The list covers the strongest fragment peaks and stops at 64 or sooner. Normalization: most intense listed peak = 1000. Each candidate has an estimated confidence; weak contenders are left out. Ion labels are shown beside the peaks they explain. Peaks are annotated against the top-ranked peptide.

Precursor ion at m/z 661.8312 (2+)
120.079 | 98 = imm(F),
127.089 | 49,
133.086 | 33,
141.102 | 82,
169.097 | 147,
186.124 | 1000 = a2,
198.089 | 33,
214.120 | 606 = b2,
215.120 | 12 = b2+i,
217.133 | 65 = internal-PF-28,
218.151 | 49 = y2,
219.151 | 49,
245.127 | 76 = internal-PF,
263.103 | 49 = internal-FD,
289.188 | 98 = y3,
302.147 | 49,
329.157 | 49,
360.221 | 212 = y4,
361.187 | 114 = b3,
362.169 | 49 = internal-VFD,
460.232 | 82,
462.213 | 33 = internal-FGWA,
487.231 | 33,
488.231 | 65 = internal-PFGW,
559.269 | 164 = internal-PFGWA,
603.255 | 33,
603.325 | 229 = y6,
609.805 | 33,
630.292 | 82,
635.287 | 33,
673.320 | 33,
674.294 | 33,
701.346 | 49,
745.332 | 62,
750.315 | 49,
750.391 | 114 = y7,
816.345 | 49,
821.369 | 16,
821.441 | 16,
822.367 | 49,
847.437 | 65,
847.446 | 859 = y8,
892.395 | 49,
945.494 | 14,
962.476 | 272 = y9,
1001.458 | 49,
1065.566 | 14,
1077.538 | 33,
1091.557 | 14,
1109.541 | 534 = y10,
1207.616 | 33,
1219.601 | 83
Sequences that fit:
1. NVFDPFGWAAAK | almost certain
Elemental formula: C64H87N15O16; Mass error: +1.8 ppm; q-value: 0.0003; Order not shown by the fragments: N1-V2, G7-W8, A11-K12

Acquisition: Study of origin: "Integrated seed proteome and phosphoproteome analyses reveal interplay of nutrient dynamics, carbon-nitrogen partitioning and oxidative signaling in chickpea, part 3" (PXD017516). The biological source of the sample is Cicer arietinum. Recorded for this sample: material: seed; extract: TiO2 phosphopeptide enrichment. Cleavage enzyme: trypsin. Data acquired on TripleTOF 6600.